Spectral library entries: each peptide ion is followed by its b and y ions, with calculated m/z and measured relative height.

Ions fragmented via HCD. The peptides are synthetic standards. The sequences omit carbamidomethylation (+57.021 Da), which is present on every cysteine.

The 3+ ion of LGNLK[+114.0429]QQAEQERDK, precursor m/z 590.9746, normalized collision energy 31
147.113 [8] (y1)
171.113 [16] (b2)
285.156 [26] (b3)
384.722 [4] (b6^2)
418.241 [7] (y3)
438.215 [7] (y7^2)
502.244 [4] (y8^2)
547.283 [12] (y4)
566.273 [20] (y9^2)
640.378 [6] (b5)
675.342 [20] (y5)
687.342 [52] (y10^2)
743.884 [38] (y11^2)
800.906 [49] (y12^2)
804.385 [20] (y6)
829.416 [100] (y13^2)
875.422 [24] (y7)
1003.480 [13] (y8)
1131.539 [10] (y9)

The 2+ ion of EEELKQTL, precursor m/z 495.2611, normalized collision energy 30
132.102 [100] (y1)
233.150 [57] (y2)
259.092 [34] (b2)
361.208 [10] (y3)
388.135 [25] (b3)
489.303 [97] (y4)
602.387 [43] (y5)
731.430 [56] (y6)
858.420 [23] (b7)

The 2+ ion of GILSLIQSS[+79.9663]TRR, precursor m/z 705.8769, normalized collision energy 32
171.113 [43] (b2)
175.119 [100] (y1)
284.197 [48] (b3)
371.229 [36] (b4)
484.313 [31] (b5)
564.282 [36] (y9^2)
620.824 [28] (y10^2)
677.366 [23] (y11^2)
686.298 [17] (y5)
1127.557 [21] (y9)

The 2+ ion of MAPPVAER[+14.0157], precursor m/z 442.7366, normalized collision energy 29
189.135 [3] (y1)
203.085 [5] (b2)
293.171 [25] (y5^2)
341.698 [100] (y6^2)
389.214 [4] (y3)
488.283 [5] (y4)
585.336 [35] (y5)
682.388 [19] (y6)
753.425 [2] (y7)

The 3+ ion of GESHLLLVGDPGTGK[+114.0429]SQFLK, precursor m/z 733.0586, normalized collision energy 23
147.113 [6] (y1)
260.197 [2] (y2)
411.162 [2] (b4)
461.261 [2] (y7^2)
511.269 [2] (b10^2)
511.785 [4] (y8^2)
524.246 [5] (b5)
559.796 [2] (b11^2)
588.306 [2] (b12^2)
588.822 [100] (y10^2)
622.356 [5] (y5)
637.330 [8] (b6)
638.830 [4] (b13^2)
646.336 [4] (y11^2)
674.846 [6] (y12^2)
724.381 [15] (y13^2)
750.414 [13] (b7)
780.923 [5] (y14^2)
788.410 [4] (b15^2)
837.465 [6] (y15^2)
849.483 [13] (b8)
894.007 [2] (y16^2)
895.955 [3] (b17^2)
921.515 [9] (y7)
969.489 [5] (b18^2)
1021.531 [46] (b10)
1026.031 [6] (b19^2)
1079.584 [3] (y9)
1118.584 [3] (b11)
1176.637 [9] (y10)

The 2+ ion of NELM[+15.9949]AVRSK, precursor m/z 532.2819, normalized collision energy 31
147.113 [5] (y1)
234.145 [11] (y2)
244.093 [100] (b2)
354.197 [9] (y6^2)
357.177 [44] (b3)
390.246 [31] (y3)
410.739 [68] (y7^2)
415.713 [4] (b7^2)
475.260 [15] (y8^2)
489.314 [26] (y4)
504.212 [13] (b4)
560.352 [69] (y5)
575.249 [6] (b5)
674.318 [1] (b6)
707.387 [92] (y6)
820.471 [96] (y7)
830.419 [8] (b7)
917.451 [4] (b8)
949.514 [2] (y8)

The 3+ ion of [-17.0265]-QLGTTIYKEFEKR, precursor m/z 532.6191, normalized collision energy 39
152.111 [1] (y2^2)
175.119 [45] (y1)
225.123 [46] (b2)
282.145 [4] (b3)
290.166 [9] (y4^2)
303.214 [68] (y2)
383.193 [11] (b4)
418.735 [34] (y6^2)
432.257 [19] (y3)
484.240 [2] (b5)
500.267 [72] (y7^2)
556.809 [31] (y8^2)
579.325 [64] (y4)
607.332 [33] (y9^2)
657.856 [5] (y10^2)
686.367 [23] (y11^2)
708.367 [100] (y5)
836.462 [70] (y6)
999.526 [84] (y7)
1112.610 [8] (y8)
1213.658 [3] (y9)

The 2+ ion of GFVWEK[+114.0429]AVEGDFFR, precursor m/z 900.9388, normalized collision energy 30
175.119 [11] (y1)
205.097 [35] (b2)
304.166 [39] (b3)
322.187 [8] (y2)
469.256 [29] (y3)
490.245 [16] (b4)
584.283 [6] (y4)
591.799 [13] (y9^2)
619.287 [12] (b5)
641.304 [57] (y5)
656.320 [6] (y10^2)
666.815 [1] (b11^2)
740.349 [3] (b12^2)
749.360 [43] (y11^2)
770.347 [65] (y6)
798.894 [9] (y12^2)
861.425 [15] (b6)
869.415 [62] (y7)
872.428 [3] (y13^2)
932.462 [10] (b7)
940.452 [100] (y8)
1031.531 [8] (b8)
1160.573 [4] (b9)
1182.590 [61] (y9)
1311.633 [44] (y10)
1479.690 [1] (b12)
1497.712 [26] (y11)
1596.781 [2] (y12)

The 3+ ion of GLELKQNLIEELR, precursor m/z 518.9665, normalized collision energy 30
175.119 [10] (y1)
271.171 [3] (b5^2)
288.203 [14] (y2)
330.190 [5] (y5^2)
335.200 [6] (b6^2)
392.222 [15] (b7^2)
417.246 [15] (y3)
448.764 [9] (b8^2)
541.334 [15] (b5)
546.288 [100] (y4)
659.372 [82] (y5)
669.393 [19] (b6)
772.456 [8] (y6)
783.436 [62] (b7)
886.499 [12] (y7)
896.520 [31] (b8)

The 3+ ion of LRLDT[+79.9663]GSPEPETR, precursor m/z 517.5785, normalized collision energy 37
175.119 [19] (y1)
251.635 [13] (y4^2)
270.192 [6] (b2)
276.167 [30] (y2)
364.682 [8] (y6^2)
405.209 [4] (y3)
498.303 [13] (b4)
502.262 [100] (y4)
631.305 [12] (y5)
728.357 [33] (y6)
823.371 [5] (b7)

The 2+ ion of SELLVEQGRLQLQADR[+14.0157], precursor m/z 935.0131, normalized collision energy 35
189.135 [100] (y1)
217.082 [54] (b2)
330.166 [83] (b3)
375.199 [7] (y3)
443.250 [25] (b4)
535.807 [7] (y9^2)
599.836 [39] (y10^2)
713.892 [6] (y12^2)
744.400 [7] (y6)
826.976 [42] (y14^2)
857.484 [15] (y7)
1012.542 [8] (b9)
1253.685 [9] (b11)
1680.891 [38] (b15)

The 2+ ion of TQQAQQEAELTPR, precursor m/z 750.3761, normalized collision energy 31
175.119 [7] (y1)
230.114 [94] (b2)
272.172 [74] (y2)
358.172 [44] (b3)
373.219 [61] (y3)
429.209 [27] (b4)
486.303 [32] (y4)
557.268 [11] (b5)
615.346 [29] (y5)
635.823 [8] (y11^2)
685.326 [5] (b6)
686.383 [46] (y6)
814.369 [5] (b7)
815.426 [54] (y7)
885.406 [2] (b8)
943.484 [75] (y8)
1014.449 [5] (b9)
1071.543 [76] (y9)
1127.533 [1] (b10)
1142.580 [100] (y10)
1228.580 [2] (b11)
1270.639 [73] (y11)

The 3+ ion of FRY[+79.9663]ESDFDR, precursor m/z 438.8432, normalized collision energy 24
175.119 [24] (y1)
219.111 [9] (y3^2)
274.107 [5] (b3^2)
276.624 [5] (y4^2)
290.146 [36] (y2)
304.177 [13] (b2)
320.140 [3] (y5^2)
338.628 [38] (b4^2)
382.144 [25] (b5^2)
437.214 [100] (y3)
439.658 [23] (b6^2)
547.206 [22] (b3)
552.241 [61] (y4)
584.227 [18] (y8^2)
639.273 [45] (y5)
676.249 [26] (b4)
763.281 [14] (b5)
768.316 [1] (y6)
878.308 [19] (b6)

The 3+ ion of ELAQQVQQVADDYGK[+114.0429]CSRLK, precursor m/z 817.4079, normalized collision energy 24
243.134 [16] (b2)
314.171 [7] (b3)
442.230 [5] (b4)
481.764 [6] (y7^2)
563.295 [5] (y8^2)
620.809 [6] (y9^2)
678.322 [6] (y10^2)
713.841 [18] (y11^2)
763.375 [19] (y12^2)
827.404 [31] (y13^2)
891.434 [76] (y14^2)
940.968 [85] (y15^2)
1004.997 [100] (y16^2)
1069.026 [37] (y17^2)
1104.545 [46] (y18^2)
1240.610 [6] (y9)